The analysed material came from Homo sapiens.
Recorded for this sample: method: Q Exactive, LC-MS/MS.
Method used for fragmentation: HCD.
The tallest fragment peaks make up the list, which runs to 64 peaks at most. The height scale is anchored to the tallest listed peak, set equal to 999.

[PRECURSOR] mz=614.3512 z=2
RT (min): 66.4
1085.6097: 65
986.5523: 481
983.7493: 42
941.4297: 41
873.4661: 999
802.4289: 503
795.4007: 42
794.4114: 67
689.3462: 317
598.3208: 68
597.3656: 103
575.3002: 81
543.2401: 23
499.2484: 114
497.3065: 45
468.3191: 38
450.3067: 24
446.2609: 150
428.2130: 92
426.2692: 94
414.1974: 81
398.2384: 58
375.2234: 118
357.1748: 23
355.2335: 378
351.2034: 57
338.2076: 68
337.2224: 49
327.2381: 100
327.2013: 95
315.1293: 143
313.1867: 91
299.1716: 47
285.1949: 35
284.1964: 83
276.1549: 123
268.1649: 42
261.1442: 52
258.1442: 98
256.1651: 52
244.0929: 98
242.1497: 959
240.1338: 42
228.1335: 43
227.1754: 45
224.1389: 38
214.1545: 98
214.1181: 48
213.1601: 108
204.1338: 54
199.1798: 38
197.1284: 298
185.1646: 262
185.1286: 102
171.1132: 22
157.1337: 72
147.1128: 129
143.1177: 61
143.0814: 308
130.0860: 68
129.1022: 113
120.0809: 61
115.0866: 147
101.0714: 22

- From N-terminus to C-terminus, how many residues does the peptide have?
  12 residues long.

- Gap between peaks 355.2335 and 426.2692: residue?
  Delta = 71.0357; match: alanine (A) (residue mass 71.0371).

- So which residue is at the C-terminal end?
  K (lysine).

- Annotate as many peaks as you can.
  147.1128 = y1 +K, 276.1549 = y2 +E, 375.2234 = y3 +V, 446.2609 = y4 +A, 575.3002 = y5 +E, 689.3462 = y6 +N, 802.4289 = y7 +I, 873.4661 = y8 +A, 986.5523 = y9 +I, 1085.6097 = y10 +V, 143.0814 = b2 +AA, 242.1497 = b3 +V, 355.2335 = b4 +I, 426.2692 = b5 +A, 129.1022 = y1-H2O, 130.0860 = y1-NH3, 258.1442 = y2-H2O, 224.1389 = b3-H2O, 337.2224 = b4-H2O, 115.0866 = a2, 214.1545 = a3, 327.2381 = a4, 143.1177 = internal-AV-CO, 157.1337 = internal-IA-CO, 171.1132 = internal-AV, 185.1286 = internal-IA, 185.1646 = internal-VI-CO, 213.1601 = internal-VI, 228.1335 = internal-IN, 244.0929 = internal-NE, 284.1964 = internal-AVI, 299.1716 = internal-AIN, 315.1293 = internal-NEA, 357.1748 = internal-INE, 414.1974 = internal-NEAV, 428.2130 = internal-AINE

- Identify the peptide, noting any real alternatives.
  AAVIAINEAVEK
ID confidence: 99%
Not ruled out: none close

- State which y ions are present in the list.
  y1, y2, y3, y4, y5, y6, y7, y8, y9 and y10.

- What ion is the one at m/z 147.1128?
  The peak at m/z 147.1128 comes from y1, that is, the last residue (K), charge 1+.

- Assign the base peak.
  The identity of the m/z 873.4661 peak is y8: the last 8 residues (AINEAVEK), charge 1+.

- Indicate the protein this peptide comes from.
  Ras GTPase-activating-like protein IQGAP2 (IQGAP2, Q13576), residues 216 to 227.